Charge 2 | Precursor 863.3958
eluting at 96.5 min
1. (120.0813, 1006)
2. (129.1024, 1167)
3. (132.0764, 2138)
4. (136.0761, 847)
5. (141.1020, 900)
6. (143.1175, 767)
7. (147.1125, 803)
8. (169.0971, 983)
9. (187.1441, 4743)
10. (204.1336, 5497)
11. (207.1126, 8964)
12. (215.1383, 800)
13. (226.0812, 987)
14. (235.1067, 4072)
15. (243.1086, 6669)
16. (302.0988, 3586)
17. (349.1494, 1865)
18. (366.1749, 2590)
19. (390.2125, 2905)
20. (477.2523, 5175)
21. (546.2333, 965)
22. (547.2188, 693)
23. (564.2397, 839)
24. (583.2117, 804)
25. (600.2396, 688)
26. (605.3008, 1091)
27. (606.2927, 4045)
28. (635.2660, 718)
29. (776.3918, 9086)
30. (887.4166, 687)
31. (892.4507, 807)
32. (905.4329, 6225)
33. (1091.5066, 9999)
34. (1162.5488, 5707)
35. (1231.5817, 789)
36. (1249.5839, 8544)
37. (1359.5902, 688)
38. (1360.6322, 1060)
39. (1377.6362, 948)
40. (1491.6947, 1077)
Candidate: SFNQSAWEGLESWGK, 99%
Modified residues: none
Precursor mass error: -1.4 ppm
Backbone bonds with an ion: 11 of 14
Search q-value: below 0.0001
Protein: BMP family ABC transporter substrate-binding protein (BSQ49_11380, A0A3Q8CY96)
Protein positions: 49-63
Protein's organism: Liquorilactobacillus hordei
Residues the ladder does not order: S1-F2, G9-L10, E11-S12
Peak identities: 1091.5066 is y9; 776.3918 is y7; 207.1126 is a2; 1249.5839 is y11; 243.1086 is NQ internal; 905.4329 is y8; 1162.5488 is y10; 204.1336 is y2; 235.1067 is b2; 606.2927 is y5; 390.2125 is y3; 349.1494 is b3; 129.1024 is y1-H2O; 1491.6947 is y13; 120.0813 is imm(F); 546.2333 is b5-H2O; 1377.6362 is y12; 564.2397 is b5; 147.1125 is y1; 1231.5817 is y11-H2O; 547.2188 is b5-NH3; 887.4166 is y8-H2O

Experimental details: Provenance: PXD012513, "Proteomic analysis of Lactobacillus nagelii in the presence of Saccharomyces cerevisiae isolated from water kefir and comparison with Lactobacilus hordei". Conditions of this sample: organism: Liquorilactobacillus hordei; strain: TMW 1.1822; material: whole culture cells; treatment: none (single culture); time: 10 hour; medium: water kefir medium. enzyme=trypsin. Instrument: Q Exactive HF; fragmentation: HCD.